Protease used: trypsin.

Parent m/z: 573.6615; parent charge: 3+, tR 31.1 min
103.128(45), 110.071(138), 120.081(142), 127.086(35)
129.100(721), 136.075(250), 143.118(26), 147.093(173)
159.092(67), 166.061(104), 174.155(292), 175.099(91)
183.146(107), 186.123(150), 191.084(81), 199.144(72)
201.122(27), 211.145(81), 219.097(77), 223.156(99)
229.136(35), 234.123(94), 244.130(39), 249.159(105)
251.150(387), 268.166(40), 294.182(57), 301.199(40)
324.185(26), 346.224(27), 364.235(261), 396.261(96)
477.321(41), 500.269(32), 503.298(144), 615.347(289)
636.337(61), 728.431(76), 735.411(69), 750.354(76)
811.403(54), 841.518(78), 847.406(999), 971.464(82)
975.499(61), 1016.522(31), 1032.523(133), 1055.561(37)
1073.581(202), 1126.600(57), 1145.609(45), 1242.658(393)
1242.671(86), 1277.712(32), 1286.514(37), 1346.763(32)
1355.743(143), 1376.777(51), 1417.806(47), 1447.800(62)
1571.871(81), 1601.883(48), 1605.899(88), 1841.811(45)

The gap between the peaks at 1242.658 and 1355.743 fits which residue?
The gap comes to 113.085. The residue that fits is leucine or isoleucine (L/I), residue mass 113.084.

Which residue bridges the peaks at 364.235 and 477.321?
The residue mass of leucine or isoleucine (L/I) is 113.084, which matches the gap of 113.086.

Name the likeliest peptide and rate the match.
LHILPLGKPEFNGQR, probability 0.99

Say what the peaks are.
immonium H 110.071
immonium F 120.081
a2 223.156
b2 251.150
internal PLG 268.166
b3-H2O 346.224
b3 364.235
internal PLGK 396.261
b4 477.321
y6 750.354
y7 847.406
y8 975.499
y9 1032.523
y10 1145.609
y11 1242.658
y12 1355.743
y14 1605.899

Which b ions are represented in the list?
b2, b3 and b4.

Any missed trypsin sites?
Count: 0.

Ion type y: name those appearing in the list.
y6, y7, y8, y9, y10, y11, y12 and y14.

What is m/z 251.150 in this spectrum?
At m/z 251.150 the ion is b2, which denotes the first 2 residues (LH), charge 1+.